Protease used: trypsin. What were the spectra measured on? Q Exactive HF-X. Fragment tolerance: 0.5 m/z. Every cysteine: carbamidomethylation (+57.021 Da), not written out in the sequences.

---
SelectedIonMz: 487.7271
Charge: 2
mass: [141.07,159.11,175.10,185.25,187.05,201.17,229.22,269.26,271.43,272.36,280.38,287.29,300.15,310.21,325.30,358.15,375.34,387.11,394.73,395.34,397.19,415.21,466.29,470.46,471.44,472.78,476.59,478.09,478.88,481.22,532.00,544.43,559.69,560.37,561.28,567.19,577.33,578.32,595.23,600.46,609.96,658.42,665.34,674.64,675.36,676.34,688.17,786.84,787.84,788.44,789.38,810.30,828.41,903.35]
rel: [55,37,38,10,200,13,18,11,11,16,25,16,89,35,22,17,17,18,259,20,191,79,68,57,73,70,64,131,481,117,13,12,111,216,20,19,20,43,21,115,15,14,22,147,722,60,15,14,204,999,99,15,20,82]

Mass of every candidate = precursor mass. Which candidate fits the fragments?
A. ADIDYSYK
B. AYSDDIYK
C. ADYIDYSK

The answer is A, ADIDYSYK. b and y ions matched in the spectrum: 14 for A, 5 for B and 7 for C.

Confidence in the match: high
Labelled peaks: 310.21 (y2); 397.19 (y3); 560.37 (y4); 675.36 (y5); 788.44 (y6); 394.73 (y6(2+)); 903.35 (y7); 187.05 (b2); 300.15 (b3); 415.21 (b4); 578.32 (b5); 665.34 (b6); 828.41 (b7); 159.11 (a2); 478.88 (parent-H2O(2+)); 676.34 (y5 M+1); 789.38 (y6 M+1)